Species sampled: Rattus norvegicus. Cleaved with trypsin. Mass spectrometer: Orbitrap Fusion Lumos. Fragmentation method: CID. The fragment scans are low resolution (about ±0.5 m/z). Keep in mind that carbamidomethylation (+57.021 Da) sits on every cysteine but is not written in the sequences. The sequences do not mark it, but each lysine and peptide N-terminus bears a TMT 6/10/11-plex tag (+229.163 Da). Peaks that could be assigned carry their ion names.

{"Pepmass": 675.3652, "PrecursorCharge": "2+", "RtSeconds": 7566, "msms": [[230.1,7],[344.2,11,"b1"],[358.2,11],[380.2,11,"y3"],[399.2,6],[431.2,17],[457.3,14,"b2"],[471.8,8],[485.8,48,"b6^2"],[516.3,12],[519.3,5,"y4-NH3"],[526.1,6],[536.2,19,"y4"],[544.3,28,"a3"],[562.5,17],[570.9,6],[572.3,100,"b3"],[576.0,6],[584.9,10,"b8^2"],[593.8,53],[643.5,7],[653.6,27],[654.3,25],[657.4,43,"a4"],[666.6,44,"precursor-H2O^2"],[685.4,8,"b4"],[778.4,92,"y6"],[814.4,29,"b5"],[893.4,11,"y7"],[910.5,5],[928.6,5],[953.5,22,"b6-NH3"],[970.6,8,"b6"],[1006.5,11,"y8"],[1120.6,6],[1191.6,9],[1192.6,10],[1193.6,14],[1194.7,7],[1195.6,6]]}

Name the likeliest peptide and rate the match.
NLDIERPTY (confidence 99%)